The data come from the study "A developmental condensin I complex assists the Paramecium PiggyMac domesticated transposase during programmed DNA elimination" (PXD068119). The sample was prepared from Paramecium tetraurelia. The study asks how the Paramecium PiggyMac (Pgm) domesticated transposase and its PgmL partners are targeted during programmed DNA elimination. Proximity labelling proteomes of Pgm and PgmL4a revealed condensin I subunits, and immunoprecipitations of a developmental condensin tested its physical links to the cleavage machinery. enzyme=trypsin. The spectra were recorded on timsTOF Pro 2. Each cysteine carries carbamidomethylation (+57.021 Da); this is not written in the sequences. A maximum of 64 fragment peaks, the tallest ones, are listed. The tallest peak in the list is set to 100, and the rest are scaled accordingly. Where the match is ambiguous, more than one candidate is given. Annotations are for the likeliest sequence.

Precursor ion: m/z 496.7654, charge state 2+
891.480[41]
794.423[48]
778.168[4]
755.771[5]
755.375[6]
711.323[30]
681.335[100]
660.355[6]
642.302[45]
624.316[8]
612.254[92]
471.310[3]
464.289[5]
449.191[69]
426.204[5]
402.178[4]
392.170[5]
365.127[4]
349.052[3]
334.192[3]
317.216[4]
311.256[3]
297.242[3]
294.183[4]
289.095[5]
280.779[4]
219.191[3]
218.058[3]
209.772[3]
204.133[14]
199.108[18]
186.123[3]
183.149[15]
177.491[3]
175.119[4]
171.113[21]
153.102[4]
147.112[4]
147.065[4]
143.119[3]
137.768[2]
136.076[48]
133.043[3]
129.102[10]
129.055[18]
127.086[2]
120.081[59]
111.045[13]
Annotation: y(1) +K (147.112), y(2) +G (204.133), y(3) +L (317.216), y(4) +F (464.289), y(5) +C (624.316), y(6) +G (681.335), y(7) +I (794.423), y(8) +P (891.480), b(2) +TP (199.108), y(1)-H2O (129.102), y(2)-H2O (186.123), b(3)-H2O (294.183), a(2) (171.113), int(GC) (218.058), int(GCF) (365.127), Imm-F (120.081), Imm-C(cam) (133.043)
Putative IDs:
#1 TPIGCFLGK - 99%
Chemical formula: C45H73N11O12S | Calculated monoisotopic mass: 991.5161 Da | Cleavages seen: 8 of 8 | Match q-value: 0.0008 | Order taken from the database: none